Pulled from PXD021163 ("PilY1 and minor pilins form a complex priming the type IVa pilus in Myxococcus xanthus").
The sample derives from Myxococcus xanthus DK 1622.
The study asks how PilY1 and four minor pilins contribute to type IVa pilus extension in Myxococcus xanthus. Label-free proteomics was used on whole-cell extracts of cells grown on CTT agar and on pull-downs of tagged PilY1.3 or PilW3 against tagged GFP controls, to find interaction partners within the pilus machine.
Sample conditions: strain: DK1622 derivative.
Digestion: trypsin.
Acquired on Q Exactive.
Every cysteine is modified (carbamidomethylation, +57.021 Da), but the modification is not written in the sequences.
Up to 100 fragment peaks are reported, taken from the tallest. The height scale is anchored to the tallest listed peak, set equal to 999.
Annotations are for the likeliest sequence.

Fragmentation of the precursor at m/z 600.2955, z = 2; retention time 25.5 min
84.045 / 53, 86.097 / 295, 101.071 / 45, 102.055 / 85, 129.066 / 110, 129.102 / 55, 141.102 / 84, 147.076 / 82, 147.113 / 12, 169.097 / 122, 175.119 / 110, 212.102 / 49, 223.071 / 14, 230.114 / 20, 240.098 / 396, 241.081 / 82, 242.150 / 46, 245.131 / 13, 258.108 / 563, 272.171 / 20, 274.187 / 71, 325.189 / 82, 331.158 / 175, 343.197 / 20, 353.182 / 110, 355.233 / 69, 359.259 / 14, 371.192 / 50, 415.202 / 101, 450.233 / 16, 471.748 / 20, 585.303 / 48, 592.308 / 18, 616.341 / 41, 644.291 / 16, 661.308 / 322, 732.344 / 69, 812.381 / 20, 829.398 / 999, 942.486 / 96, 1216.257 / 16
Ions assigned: 175.119 y1+, 661.308 y6+, 331.158 y6++, 732.344 y7+, 829.398 y8+, 415.202 y8++, 942.486 y9+, 471.748 y9++, 258.108 b2+, 371.192 b3+, 240.098 b2-H2O+, 241.081 b2-NH3+, 353.182 b3-H2O+, 450.233 b4-H2O+, 102.055 a1+, 230.114 a2+, 343.197 a3+, 129.066 int(GA), 141.102 int(PA-CO), 169.097 int(PA), 242.150 int(QL), 84.045 E-H2O immonium, 86.097 L/I immonium, 101.071 Q immonium
Rank 1: EQLPAPCTGAR
Conf.: almost certain
Formula: C49H82N16O17S; Share of listed intensity explained: 86%; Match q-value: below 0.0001; Measured neutral mass: 1198.576 Da; Stretches of unproven order: E1-Q2, P6-A10